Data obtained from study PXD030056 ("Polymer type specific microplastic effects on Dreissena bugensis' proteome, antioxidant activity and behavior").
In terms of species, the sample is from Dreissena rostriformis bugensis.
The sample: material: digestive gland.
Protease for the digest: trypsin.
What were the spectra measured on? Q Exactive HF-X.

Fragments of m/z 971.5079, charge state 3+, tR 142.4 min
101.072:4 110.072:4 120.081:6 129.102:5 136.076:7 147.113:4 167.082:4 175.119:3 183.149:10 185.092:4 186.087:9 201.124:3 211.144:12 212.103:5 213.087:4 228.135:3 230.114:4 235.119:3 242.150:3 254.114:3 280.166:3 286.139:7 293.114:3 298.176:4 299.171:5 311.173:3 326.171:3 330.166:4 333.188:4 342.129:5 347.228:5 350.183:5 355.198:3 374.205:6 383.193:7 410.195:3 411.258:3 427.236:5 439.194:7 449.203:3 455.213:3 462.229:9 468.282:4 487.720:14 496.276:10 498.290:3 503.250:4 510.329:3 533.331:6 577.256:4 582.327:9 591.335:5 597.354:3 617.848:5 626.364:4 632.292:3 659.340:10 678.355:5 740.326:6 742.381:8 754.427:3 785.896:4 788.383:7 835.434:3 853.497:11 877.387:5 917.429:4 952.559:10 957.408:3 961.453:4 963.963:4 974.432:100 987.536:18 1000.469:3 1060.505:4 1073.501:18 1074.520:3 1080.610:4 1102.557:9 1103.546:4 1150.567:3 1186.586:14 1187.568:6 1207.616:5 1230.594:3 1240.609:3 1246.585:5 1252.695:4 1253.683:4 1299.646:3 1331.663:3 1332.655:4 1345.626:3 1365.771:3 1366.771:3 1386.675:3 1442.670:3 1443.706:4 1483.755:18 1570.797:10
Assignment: RQLIDQVVQTALSETQDPEDISVTVK
ID confidence: almost certain
Mods: none; Molecular formula: C124H210N34O46; Matched intensity: 20%; Order not fixed by the main ion series: R1-D5, S13-E14, T15-Q16, P18-I21, S22-V23, T24-V25
Annotation:
Q immonium	101.072
y1-H2O	129.102
y1	147.113
y3	347.228
y5	533.331
b10-H2O^2	582.327
b10^2	591.335
b11-H2O^2	617.848
b5	626.364
b6	754.427
b7	853.497
b8	952.559
y9	987.536
b9	1080.610
y10	1102.557
b11	1252.695
y12	1331.663
y12 isotope	1332.655
b12	1365.771
b12 isotope	1366.771
y13-NH3	1443.706